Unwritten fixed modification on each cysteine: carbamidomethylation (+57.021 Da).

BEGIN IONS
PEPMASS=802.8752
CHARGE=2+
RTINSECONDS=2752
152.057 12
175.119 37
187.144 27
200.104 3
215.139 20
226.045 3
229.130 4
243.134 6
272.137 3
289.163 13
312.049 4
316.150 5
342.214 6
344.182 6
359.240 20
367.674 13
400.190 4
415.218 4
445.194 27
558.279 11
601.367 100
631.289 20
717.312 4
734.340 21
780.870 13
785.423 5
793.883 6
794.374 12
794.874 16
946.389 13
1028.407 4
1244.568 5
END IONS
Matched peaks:
  175.12 y1
  289.16 y2
  734.34 y5
  631.29 y10^2
  215.14 b2
  344.18 b3
  415.22 b4
  272.14 y2-NH3
  400.19 y3-H2O
  717.31 y5-NH3
  946.39 y7-NH3
  187.14 a2
  200.10 int. AQ
  243.13 int. LE
Putative peptide: TLEAQVNDCRENR 99%
PTMs: only the fixed ones
Molecular formula: C62H105N23O25S
Theoretical neutral mass: 1603.7373 Da
Matched intensity: 41%
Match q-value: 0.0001
Protein match: SoxAX cytochrome complex subunit A (soxA, Q5LUQ7)
Residues: 128-140
Precursor neutral mass: 1603.736 Da

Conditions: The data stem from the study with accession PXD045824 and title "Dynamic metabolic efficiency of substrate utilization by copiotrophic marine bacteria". The study covers Alteromonas macleodii and Ruegeria pomeroyi DSS-3. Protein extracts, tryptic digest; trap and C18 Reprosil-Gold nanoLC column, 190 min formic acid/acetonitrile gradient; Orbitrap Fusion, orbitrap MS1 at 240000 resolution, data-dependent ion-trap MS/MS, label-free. Sample conditions: strain: DSS-3; material: cells; medium: acetate. Cleavage enzyme: trypsin. MS instrument: Orbitrap Fusion.